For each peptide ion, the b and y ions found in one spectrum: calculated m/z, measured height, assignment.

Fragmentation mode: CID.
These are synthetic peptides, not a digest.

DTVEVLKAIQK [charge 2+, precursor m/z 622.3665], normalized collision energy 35
217.082 8 b2
275.171 12 y2
294.197 1 y5++
316.150 9 b3
350.739 1 y6++
388.255 15 y3
393.224 1 b7++
400.274 8 y7++
445.193 36 b4
459.293 64 y4
464.795 34 y8++
485.284 1 b9++
514.329 79 y9++
544.261 31 b5
549.314 1 b10++
564.853 72 y10++
587.388 68 y5
657.345 21 b6
700.472 100 y6
785.440 4 b7
799.540 73 y7
856.477 24 b8
928.583 68 y8
969.562 31 b9
1027.651 12 y9
1097.620 17 b10
1128.699 1 y10

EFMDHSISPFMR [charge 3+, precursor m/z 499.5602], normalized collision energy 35
175.119 3 y1
227.118 3 y3++
275.644 82 y4++
277.118 4 b2
306.159 6 y2
319.160 83 y5++
330.626 1 b5++
374.142 9 b6++
375.702 4 y6++
408.159 80 b3
419.218 13 y7++
430.684 7 b7++
453.228 23 y3
474.200 7 b8++
487.747 73 y8++
545.261 27 y9++
550.281 100 y4
596.261 1 b10++
610.781 18 y10++
637.313 72 y5
660.245 1 b5
684.315 3 y11++
747.277 1 b6
750.397 3 y6
837.429 1 y7
860.361 2 b7
947.393 1 b8

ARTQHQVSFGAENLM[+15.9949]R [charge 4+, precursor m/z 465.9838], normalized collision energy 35
161.581 1 y2++
165.100 1 b3++
175.119 4 y1
218.123 2 y3++
228.146 1 b2
229.130 1 b4++
241.461 1 b6+++
274.484 1 b7+++
275.144 10 y4++
297.659 2 b5++
303.495 1 b8+++
322.154 30 y2
329.193 1 b3
339.666 7 y5++
352.518 1 b9+++
361.688 2 b6++
371.525 9 b10+++
375.184 3 y6++
395.204 32 b11+++
403.695 1 y7++
411.222 4 b7++
435.238 15 y3
454.738 5 b8++
457.252 50 b4
468.894 1 y12+++
513.927 25 b14+++
520.745 2 y9++
528.273 9 b9++
545.263 1 y14+++
549.281 34 y4
556.783 53 b10++
562.939 9 b15+++
592.302 100 b11++
594.311 2 b5
634.309 5 y11++
656.823 34 b12++
678.324 5 y5
713.845 32 b13++
722.369 1 b6
749.361 1 y6
770.387 1 b14++
806.383 1 y7
817.391 1 y14++
821.438 1 b7
843.904 1 b15++
908.470 1 b8
953.451 1 y8
1055.538 1 b9

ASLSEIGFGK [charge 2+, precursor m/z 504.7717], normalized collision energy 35
147.113 1 y1
159.076 5 b2
204.134 10 y2
261.158 1 y5++
272.160 4 b3
325.679 1 y6++
351.203 16 y3
359.193 10 b4
369.195 1 y7++
408.224 36 y4
425.737 77 y8++
469.253 8 y9++
488.235 11 b5
521.308 33 y5
601.319 14 b6
650.351 32 y6
658.341 8 b7
737.383 100 y7
805.409 13 b8
850.467 44 y8
862.430 3 b9
937.499 4 y9

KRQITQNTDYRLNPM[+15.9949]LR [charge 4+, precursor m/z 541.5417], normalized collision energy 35
175.119 6 y1
176.120 1 b4+++
207.135 1 b3++
252.489 1 b6+++
263.677 3 b4++
266.649 6 y4++
285.203 4 b2
288.203 5 y2
305.845 1 y7+++
314.200 7 b5++
323.671 1 y5++
324.186 1 b8+++
362.528 2 b9+++
378.230 10 b6++
380.213 1 y6++
398.541 1 y9+++
413.262 8 b3
416.883 1 b10+++
432.224 4 y10+++
435.238 13 y3
435.251 13 b7++
458.263 6 y7++
468.916 12 b11+++
470.238 4 y11+++
485.775 13 b8++
512.924 19 y12+++
544.625 1 b13+++
546.607 1 y13+++
584.302 1 y14+++
597.308 30 y9++
624.820 5 b10++
625.988 9 b15+++
627.394 11 b5
646.334 6 y5
647.832 57 y10++
679.022 17 y16+++
702.871 3 b11++
704.854 100 y11++
755.452 8 b6
759.413 15 b12++
759.418 15 y6
768.883 24 y12++
816.434 5 b13++
819.407 9 y13++
869.495 3 b7
915.519 1 y7
938.478 1 b15++
939.978 1 y15++
970.543 1 b8
1018.029 1 y16++
1085.570 1 b9

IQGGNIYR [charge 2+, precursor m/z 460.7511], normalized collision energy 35
175.119 2 y1
242.150 29 b2
299.171 2 b3
338.182 4 y2
340.180 1 y6++
356.193 1 b4
404.209 13 y7++
451.266 14 y3
470.236 1 b5
565.309 1 y4
583.320 1 b6
622.331 3 y5
679.352 100 y6
746.383 1 b7
807.411 4 y7

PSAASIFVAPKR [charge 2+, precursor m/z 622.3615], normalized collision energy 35
175.119 1 y1
185.092 1 b2
256.129 9 b3
303.214 1 y2
327.166 18 b4
359.224 13 y6++
400.267 35 y3
414.198 9 b5
415.766 3 y7++
459.282 6 y8++
471.304 49 y4
494.801 8 y9++
527.282 13 b6
530.319 16 y10++
535.306 2 b11++
570.372 40 y5
573.835 15 y11++
674.351 8 b7
717.441 100 y6
773.419 13 b8
830.525 31 y7
844.456 13 b9
917.557 40 y8
941.509 2 b10
988.594 10 y9
1059.631 9 y10
1069.604 9 b11
1146.663 4 y11